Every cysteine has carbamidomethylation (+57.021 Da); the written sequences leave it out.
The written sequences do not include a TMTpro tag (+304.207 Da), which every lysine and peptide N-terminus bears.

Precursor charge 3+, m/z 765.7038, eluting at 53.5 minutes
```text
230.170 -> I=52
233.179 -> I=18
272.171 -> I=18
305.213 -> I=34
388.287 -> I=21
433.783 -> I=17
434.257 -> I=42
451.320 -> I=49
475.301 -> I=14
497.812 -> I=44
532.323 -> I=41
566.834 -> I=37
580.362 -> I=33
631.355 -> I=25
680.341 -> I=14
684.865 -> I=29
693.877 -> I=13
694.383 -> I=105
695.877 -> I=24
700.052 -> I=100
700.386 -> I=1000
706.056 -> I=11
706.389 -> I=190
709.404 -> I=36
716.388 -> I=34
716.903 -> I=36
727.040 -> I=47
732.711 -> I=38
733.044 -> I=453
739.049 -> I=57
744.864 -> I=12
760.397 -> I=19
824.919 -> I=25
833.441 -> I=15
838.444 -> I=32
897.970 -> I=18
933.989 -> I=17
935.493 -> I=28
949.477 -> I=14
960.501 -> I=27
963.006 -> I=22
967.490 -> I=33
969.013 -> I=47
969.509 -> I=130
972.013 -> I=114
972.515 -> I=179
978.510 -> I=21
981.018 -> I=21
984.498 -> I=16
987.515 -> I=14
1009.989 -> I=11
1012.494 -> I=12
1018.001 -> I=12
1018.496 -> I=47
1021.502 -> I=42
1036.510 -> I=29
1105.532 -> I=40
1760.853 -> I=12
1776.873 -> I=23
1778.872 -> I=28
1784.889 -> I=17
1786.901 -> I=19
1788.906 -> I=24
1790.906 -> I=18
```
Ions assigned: 451.320 -> y1 +K | 580.362 -> y2 +E | 709.404 -> y3 +E | 838.444 -> y4 +E | 967.490 -> y5 +E | 434.257 -> b1 +E | 433.783 -> b2 2+ +K | 497.812 -> b3 2+ +Q | 949.477 -> y5-H2O | 1036.510 -> y6-H3PO4 | 532.323 -> b4-H3PO4 2+ | 680.341 -> b6-H3PO4 2+ | 744.864 -> b7-H3PO4 2+ | 733.044 -> precursor-H3PO4 3+ | 305.213 -> tag ion
Putative peptide: EKQS(+79.97)S(+79.97)EEEEK (prob. 0.99)
Modified residues: phosphorylation on S4 and phosphorylation on S5; Molecular formula: C72[13C]21H156N16[15N]6O39P2; Monoisotopic mass: 2294.0902 Da; Precursor error: -0.3 ppm; Explained intensity: 23%; Cleavages seen: 8 of 9; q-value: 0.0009; Neutral mass: 2294.090 Da

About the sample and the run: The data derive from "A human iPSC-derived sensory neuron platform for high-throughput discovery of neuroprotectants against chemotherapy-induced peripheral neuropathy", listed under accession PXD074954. The sample was sourced from Homo sapiens. SDS lysis, reduction/alkylation, methanol/chloroform precipitation, Lys-C/trypsin digestion, Fe-NTA phosphopeptide enrichment, TMTpro 18plex labelling, high-pH reversed-phase fractionation into 24 fractions, LC-MS/MS on Orbitrap Ascend. The proteins were cleaved with trypsin. The fragmentation method was HCD, and the measurements were made on Orbitrap Ascend.